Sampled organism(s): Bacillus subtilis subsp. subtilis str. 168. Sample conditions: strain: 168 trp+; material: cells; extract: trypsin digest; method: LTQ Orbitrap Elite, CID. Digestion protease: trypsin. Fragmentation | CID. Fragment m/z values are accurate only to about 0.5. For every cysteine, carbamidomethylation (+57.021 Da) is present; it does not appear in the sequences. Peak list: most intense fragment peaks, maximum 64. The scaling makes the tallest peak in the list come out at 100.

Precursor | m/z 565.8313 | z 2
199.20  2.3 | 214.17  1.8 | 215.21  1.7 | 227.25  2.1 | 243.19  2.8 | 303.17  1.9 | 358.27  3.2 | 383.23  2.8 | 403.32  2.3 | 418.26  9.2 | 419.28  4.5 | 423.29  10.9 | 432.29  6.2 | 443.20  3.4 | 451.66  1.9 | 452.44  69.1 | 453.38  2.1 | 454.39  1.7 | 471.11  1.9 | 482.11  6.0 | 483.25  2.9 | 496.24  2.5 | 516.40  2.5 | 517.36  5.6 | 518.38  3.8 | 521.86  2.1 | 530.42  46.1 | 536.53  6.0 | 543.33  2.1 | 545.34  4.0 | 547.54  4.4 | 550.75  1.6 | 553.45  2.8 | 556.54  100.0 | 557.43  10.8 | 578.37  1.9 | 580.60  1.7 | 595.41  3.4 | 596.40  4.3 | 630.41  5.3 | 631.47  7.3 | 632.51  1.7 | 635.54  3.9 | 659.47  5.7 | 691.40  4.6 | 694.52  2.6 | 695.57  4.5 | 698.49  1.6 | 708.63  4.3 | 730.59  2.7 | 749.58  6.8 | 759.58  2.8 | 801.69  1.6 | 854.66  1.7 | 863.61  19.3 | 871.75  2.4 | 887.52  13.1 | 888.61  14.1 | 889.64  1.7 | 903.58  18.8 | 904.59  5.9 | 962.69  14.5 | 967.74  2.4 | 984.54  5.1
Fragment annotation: 423.29: y(3) +YIK, 536.53: y(4) +I, 635.54: y(5) +V, 749.58: y(6) +N, 863.61: y(7) +N, 962.69: y(8) +V, 530.42: y(9)^2 +P, 595.41: b(6), 708.63: b(7) +I, 243.19: y(2)-NH3, 691.40: b(7)-NH3, 556.54: prec-H2O^2
Peptide: APVNNVIYIK - 99%
Modified residues: none
Mass error: -1.3 ppm
Share of listed intensity explained: 44%
Bond coverage: 7 of 9
Species: Bacillus subtilis
Measured neutral mass: 1129.648 Da